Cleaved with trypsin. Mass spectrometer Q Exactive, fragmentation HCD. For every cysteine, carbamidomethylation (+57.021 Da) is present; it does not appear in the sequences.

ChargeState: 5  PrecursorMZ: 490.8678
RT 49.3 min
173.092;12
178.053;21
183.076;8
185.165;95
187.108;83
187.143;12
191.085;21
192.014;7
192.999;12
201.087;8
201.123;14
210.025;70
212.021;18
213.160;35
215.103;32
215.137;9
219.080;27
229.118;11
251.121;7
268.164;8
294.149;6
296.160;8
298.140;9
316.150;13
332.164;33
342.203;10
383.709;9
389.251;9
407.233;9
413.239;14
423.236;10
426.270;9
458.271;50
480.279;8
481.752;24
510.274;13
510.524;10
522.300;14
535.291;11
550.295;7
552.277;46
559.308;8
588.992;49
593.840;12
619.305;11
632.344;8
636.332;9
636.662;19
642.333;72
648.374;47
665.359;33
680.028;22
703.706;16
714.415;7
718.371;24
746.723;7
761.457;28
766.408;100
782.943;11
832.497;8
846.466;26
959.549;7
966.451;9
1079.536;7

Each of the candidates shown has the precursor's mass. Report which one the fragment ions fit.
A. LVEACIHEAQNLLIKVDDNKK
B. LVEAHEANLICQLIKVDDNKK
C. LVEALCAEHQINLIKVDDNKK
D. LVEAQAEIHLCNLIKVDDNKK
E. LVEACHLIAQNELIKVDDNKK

Select C (LVEALCAEHQINLIKVDDNKK). Totals of matched b and y ions: 14 for A, 13 for B, 18 for C, 13 for D and 12 for E.

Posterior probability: 99%
Peak annotations: [(185.17, "a2"), (213.16, "b2"), (342.20, "b3"), (389.25, "y3"), (413.24, "b4"), (480.28, "y8++"), (522.30, "y13+++"), (588.99, "y15+++"), (593.84, "y10++"), (619.31, "y5"), (642.33, "y16+++"), (680.03, "y17+++"), (703.71, "y18+++"), (714.42, "y12++"), (718.37, "y6"), (746.72, "y19+++"), (782.94, "y13++"), (846.47, "y7"), (959.55, "y8")]
Probably co-isolated: M[Oxidation]AILQIM[Oxidation]K (2+), giving b2 219.08, y2 294.15, b3 332.16, y3 407.23, y4 535.29, y5 648.37, y6 761.46, y7 832.50